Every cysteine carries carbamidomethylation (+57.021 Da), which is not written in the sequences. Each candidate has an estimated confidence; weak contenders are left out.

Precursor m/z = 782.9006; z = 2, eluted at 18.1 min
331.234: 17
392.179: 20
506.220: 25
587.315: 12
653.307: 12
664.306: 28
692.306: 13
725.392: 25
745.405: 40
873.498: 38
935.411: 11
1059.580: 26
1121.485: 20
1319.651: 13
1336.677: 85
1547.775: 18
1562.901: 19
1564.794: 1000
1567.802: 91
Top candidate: DLYNWKDEGIALK (0.99)
PTMs: none
Theoretical neutral mass: 1563.7933 Da
Matched intensity: 92%
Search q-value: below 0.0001
Neutral mass: 1563.787 Da
Residues the ladder does not order: E8-G9, L12-K13
Peak labels: [(331.23, "y3+"), (392.18, "b3+"), (506.22, "b4+"), (587.32, "y10++"), (653.31, "b11++"), (664.31, "a5+"), (692.31, "b5+"), (725.39, "y12++"), (745.41, "y7+"), (873.50, "y8+"), (935.41, "b7+"), (1059.58, "y9+"), (1121.49, "b9+"), (1319.65, "y11-NH3+"), (1336.68, "y11+"), (1564.79, "p+")]

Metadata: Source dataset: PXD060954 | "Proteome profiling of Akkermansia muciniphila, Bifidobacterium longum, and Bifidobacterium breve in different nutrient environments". The sample is from Akkermansia muciniphila ATCC BAA-835. Conditions of this sample: strain: ATCC BAA-835; treatment: monoculture; medium: BHI base medium; material: cell pellet; time: 24 h. enzyme=trypsin. Data acquired on timsTOF Pro.